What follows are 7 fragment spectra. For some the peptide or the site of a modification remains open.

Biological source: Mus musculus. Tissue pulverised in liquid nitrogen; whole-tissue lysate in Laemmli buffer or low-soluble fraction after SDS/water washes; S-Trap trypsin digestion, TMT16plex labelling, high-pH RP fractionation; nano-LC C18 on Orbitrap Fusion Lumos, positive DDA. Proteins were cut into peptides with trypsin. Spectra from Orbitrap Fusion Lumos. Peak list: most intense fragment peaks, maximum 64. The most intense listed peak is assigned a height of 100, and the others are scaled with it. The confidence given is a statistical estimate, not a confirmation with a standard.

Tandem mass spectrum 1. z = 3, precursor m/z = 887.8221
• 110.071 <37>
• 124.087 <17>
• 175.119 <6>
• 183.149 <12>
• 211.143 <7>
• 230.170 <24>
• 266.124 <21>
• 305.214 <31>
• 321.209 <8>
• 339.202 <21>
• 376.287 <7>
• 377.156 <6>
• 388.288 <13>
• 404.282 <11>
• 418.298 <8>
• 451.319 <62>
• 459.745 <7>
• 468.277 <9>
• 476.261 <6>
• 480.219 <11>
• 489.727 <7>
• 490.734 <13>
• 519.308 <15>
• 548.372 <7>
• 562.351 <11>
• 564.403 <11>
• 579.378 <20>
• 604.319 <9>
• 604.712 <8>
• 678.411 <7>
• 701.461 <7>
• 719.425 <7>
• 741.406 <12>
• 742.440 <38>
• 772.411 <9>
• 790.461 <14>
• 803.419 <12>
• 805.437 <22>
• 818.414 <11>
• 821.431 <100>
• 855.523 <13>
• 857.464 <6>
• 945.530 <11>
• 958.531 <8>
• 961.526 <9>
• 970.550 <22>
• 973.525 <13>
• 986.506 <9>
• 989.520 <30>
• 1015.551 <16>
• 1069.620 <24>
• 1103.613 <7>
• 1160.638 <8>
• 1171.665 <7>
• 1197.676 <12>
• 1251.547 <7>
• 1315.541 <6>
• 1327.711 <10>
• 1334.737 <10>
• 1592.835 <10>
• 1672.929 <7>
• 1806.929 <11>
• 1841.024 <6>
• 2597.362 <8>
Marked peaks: none made
Call: no confident match

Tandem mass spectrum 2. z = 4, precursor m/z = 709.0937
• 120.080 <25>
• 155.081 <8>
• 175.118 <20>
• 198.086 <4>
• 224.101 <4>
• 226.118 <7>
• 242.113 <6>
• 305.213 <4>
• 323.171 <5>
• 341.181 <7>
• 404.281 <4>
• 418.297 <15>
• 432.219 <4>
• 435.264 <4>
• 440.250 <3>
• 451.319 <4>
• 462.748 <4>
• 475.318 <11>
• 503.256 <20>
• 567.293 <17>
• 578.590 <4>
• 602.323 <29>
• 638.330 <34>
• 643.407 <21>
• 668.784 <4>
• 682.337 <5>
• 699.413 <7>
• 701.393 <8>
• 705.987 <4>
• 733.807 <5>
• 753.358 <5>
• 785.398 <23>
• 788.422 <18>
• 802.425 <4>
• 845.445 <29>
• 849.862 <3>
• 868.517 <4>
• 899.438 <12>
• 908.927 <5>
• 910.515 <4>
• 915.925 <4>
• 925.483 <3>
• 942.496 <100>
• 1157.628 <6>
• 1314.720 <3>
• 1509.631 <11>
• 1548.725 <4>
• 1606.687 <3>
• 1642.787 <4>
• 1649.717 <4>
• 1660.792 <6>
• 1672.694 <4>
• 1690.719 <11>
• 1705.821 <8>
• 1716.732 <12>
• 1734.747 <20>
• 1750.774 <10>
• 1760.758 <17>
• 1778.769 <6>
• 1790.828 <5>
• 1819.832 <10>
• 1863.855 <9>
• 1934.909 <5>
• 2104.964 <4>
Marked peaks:
ion	m/z
y1+	175.118
y3+	432.219
y4+	503.256
y5+	602.323
y6+	701.393
y7+	788.422
y8+	845.445
y9+	942.496
y15+	1548.725
y19+	1934.909
b1+	418.297
b2+	567.293
b3+	638.330
b4+	785.398
b5+	899.438
b11+	1509.631
b12+	1606.687
b14+	1778.769
y9-H2O++	462.748
y18-NH3++	908.927
b14-H2O+	1760.758
a14+	1750.774
internal-PG	155.081
internal-PGS-H2O	224.101
internal-PGS	242.113
internal-PGSV	341.181
internal-PGSVV	440.250
Imm-F	120.080
whole tag	305.213
Call: [TMTpro]-IC[Methylthio]AFNTEGVGEPATIPGSVVAQER plus a calcium ion in place of two protons (+37.947 Da), site not determined [40%]; else anything else [60%]

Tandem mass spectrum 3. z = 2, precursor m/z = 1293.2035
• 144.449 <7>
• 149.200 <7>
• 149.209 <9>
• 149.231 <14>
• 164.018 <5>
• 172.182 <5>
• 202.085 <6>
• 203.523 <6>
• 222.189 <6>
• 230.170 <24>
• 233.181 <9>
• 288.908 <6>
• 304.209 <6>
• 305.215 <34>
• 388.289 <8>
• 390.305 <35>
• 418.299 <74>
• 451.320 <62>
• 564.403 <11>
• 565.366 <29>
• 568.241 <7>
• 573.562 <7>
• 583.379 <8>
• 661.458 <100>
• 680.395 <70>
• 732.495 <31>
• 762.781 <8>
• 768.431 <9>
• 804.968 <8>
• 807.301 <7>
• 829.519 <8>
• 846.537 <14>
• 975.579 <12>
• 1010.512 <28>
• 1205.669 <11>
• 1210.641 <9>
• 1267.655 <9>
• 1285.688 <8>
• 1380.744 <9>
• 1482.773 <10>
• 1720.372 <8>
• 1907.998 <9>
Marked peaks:
ion	m/z
y1+	451.320
y2+	564.403
y3+	661.458
y4+	732.495
y5+	846.537
y6+	975.579
y8+	1205.669
b1+	418.299
b2+	565.366
b3+	680.395
b7+	1010.512
b10+	1267.655
b11+	1380.744
a1+	390.305
whole tag	305.215
Call: [TMTpro]-IFN[Deamidated]SGADLSGITEENAPLK[TMTpro] [99%]

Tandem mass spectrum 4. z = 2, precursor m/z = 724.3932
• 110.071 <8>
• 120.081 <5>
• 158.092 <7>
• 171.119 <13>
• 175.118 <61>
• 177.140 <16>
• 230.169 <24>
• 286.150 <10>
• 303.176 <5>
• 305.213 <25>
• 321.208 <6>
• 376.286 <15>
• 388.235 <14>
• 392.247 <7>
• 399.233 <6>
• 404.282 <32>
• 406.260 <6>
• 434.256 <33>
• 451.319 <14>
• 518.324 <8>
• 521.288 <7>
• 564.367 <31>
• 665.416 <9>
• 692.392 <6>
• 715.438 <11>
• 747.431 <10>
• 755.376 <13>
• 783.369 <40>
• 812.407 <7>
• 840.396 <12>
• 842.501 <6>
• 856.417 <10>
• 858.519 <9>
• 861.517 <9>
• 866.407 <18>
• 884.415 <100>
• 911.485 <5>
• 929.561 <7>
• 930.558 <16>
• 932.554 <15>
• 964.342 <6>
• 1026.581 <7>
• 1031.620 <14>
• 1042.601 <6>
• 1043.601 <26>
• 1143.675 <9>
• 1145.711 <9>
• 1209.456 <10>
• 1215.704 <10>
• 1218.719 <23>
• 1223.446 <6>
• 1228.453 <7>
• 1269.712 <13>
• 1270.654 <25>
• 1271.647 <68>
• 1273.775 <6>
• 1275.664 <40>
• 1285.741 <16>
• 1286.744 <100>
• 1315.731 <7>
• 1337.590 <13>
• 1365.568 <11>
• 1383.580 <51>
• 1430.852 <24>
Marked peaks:
ion	m/z
y1+	451.319
y2+	564.367
y3+	665.416
b1+	434.256
b2+	521.288
b4+	783.369
b5+	884.415
b5-H2O+	866.407
a1+	406.260
a4+	755.376
a5+	856.417
whole tag	305.213
Call: [+304.2071]-ESC[+45.9877]LTP[+15.9949]K[+304.2071] [40%]; else anything else [60%]

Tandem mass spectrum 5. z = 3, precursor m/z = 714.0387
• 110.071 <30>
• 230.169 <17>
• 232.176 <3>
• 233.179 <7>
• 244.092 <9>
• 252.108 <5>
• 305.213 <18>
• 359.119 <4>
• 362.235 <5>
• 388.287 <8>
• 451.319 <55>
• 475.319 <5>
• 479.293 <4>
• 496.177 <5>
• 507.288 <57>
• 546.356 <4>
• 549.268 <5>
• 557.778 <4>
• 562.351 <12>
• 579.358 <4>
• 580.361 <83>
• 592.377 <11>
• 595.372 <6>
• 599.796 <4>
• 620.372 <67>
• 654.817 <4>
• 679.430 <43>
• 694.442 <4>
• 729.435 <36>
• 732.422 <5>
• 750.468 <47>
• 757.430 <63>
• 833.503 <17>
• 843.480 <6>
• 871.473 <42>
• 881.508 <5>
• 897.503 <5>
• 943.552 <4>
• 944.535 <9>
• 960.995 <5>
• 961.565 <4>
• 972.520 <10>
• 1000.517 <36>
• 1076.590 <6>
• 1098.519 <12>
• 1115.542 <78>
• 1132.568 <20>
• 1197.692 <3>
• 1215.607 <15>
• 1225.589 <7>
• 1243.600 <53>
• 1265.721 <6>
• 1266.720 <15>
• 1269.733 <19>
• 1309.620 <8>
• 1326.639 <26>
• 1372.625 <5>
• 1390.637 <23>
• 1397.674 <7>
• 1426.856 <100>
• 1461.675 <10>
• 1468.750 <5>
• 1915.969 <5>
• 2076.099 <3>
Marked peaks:
ion	m/z
y1+	451.319
y2+	580.361
y3+	679.430
y4+	750.468
y5+	897.503
b1+	507.288
b2+	620.372
b3+	757.430
b4+	871.473
b5+	1000.517
b6+	1115.542
b7+	1243.600
b8+	1390.637
b9+	1461.675
y2-H2O+	562.351
y5-CH4SO+	833.503
y6-CH4SO+	961.565
y7-CH4SO+	1076.590
b6-NH3+	1098.519
b6-H2O++	549.268
b7-H2O+	1225.589
b8-CH4SO+	1326.639
b8-H2O+	1372.625
b9-CH4SO+	1397.674
a1+	479.293
a2+	592.377
a3+	729.435
a4+	843.480
a5+	972.520
a7+	1215.607
internal-NE	244.092
internal-HN	252.108
internal-NED	359.119
internal-HNED	496.177
Imm-H	110.071
whole tag	305.213
Call: [TMTpro]-W[Oxidation]LHNEDQM[Oxidation]AVEK[TMTpro] [90%]

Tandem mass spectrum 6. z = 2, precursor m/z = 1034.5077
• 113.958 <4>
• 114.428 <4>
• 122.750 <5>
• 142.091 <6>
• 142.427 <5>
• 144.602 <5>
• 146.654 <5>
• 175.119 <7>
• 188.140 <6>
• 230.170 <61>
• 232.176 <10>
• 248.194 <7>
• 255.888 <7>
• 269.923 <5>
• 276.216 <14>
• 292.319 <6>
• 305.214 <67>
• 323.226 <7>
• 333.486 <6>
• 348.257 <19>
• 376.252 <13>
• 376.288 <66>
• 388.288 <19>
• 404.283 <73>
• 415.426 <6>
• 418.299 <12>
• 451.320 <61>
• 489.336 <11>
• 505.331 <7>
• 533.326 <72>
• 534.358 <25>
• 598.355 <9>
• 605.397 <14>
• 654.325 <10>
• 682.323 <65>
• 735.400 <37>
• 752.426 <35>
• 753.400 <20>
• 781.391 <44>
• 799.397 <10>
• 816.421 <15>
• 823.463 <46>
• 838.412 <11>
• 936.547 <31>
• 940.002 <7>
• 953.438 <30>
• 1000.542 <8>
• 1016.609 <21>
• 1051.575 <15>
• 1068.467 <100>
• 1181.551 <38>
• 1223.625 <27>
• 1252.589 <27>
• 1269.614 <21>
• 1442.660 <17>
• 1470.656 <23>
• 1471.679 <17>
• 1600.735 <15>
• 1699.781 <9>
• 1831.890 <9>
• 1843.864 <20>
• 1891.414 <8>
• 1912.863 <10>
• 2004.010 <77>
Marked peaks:
ion	m/z
y1+	451.320
y2+	598.355
y3+	816.421
y5+	1000.542
b1+	404.283
b2+	533.326
b3+	682.323
b4+	781.391
b5+	838.412
b6+	953.438
b7+	1068.467
b8+	1181.551
b9+	1252.589
b10+	1470.656
y2-CH4SO+	534.358
y3-CH4SO+	752.426
y3-NH3+	799.397
y4-CH4SO+	823.463
y5-CH4SO+	936.547
y6-CH4SO+	1051.575
y8-CH4SO+	1223.625
y8-H2O+	1269.614
y10-CH4SO+	1471.679
y11-CH4SO+	1600.735
a1+	376.288
a2+	505.331
a3+	654.325
a4+	753.400
a10+	1442.660
whole tag	305.214
Call: [+304.2071]-VEC[+45.9877]VGDDIAW[+31.9898]M[+15.9949]K[+304.2071] [40%]; else anything else [60%]

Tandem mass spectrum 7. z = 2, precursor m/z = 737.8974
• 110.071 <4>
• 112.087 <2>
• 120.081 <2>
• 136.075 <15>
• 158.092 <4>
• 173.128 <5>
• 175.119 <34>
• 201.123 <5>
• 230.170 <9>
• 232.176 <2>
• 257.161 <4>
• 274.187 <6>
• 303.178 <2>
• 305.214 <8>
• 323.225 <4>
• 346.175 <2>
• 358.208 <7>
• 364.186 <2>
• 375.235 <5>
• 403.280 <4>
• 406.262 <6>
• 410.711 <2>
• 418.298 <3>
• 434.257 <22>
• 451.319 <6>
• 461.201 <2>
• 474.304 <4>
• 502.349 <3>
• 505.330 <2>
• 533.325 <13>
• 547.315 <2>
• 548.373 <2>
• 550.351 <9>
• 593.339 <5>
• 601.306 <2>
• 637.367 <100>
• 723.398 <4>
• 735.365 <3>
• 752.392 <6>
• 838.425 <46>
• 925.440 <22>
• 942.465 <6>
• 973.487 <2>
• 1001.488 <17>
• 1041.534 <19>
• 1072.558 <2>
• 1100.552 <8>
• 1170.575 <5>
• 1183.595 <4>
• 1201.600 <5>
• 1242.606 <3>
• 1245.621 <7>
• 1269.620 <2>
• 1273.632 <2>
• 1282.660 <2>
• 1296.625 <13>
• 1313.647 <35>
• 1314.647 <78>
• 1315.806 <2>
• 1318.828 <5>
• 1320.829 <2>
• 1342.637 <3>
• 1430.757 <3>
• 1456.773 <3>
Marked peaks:
ion	m/z
y1+	175.119
y2+	274.187
y3+	375.235
y4+	474.304
y5+	637.367
y6+	752.392
y7+	942.465
y8+	1041.534
b1+	434.257
b2+	533.325
b3+	723.398
b4+	838.425
b5+	1001.488
b6+	1100.552
b7+	1201.600
y1-NH3+	158.092
y2-NH3+	257.161
y3-NH3+	358.208
y6-NH3+	735.365
y7-NH3+	925.440
b7-H2O+	1183.595
b8-H2O+	1282.660
a1+	406.262
a2+	505.330
a5+	973.487
a6+	1072.558
internal-VT-CO	173.128
internal-VT	201.123
internal-YVT-H2O	346.175
internal-YVT	364.186
Imm-R-NH3	112.087
Imm-Y	136.075
whole tag	305.214
Call: [TMTpro]-EVW[Trp->Kynurenin]DYVTVR [90%]